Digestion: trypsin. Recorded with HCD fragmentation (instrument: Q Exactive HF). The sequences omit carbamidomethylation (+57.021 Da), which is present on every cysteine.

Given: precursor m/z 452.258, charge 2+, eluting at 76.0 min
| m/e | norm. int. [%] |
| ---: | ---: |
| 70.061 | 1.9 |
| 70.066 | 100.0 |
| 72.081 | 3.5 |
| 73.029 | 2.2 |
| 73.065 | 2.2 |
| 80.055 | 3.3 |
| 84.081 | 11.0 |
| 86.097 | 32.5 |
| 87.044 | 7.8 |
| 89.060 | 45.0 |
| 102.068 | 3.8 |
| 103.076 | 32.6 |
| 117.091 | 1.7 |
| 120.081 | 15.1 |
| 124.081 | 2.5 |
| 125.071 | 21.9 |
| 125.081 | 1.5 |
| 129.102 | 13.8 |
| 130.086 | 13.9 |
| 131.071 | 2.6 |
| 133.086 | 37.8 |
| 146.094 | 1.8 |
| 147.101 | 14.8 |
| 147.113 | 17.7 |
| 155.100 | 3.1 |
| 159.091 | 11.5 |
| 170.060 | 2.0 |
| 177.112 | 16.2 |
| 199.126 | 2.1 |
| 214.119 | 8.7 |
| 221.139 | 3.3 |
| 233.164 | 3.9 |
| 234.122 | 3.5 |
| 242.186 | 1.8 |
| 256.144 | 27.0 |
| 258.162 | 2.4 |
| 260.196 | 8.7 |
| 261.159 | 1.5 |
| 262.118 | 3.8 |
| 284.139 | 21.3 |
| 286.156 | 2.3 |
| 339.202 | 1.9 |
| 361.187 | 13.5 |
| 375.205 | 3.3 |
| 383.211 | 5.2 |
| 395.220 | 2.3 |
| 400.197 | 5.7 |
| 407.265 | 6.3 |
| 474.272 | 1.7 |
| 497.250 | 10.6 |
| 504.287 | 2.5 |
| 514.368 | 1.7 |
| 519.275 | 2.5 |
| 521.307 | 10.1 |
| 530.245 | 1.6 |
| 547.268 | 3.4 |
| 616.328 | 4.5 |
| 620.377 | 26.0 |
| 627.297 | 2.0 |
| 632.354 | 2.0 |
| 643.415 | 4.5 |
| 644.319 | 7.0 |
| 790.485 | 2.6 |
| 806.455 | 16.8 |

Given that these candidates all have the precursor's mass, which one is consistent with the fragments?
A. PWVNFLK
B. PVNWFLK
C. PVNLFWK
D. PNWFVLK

Choice A (PWVNFLK).

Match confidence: 0.99
Interpreted peaks: immonium P 70.066, immonium V 72.081, immonium K-NH3 84.081, immonium L/I 86.097, immonium F 120.081, y1-H2O 129.102, y1-NH3 130.086, y1 147.113, immonium W 159.091, int VN 214.119, int NF-CO 234.122, y2-H2O 242.186, a2 256.144, int WV-CO 258.162, y2 260.196, y4(2+) 261.159, int NF 262.118, b2 284.139, int WV 286.156, int VNF 361.187, int NFL 375.205, b3 383.211, y6-NH3(2+) 395.220, int WVN 400.197, y3 407.265, int VNFL 474.272, b4 497.250, y4-NH3 504.287, y4 521.307, int WVNF 547.268, a5 616.328, y5 620.377, b5-NH3 627.297, b5 644.319, y6 806.455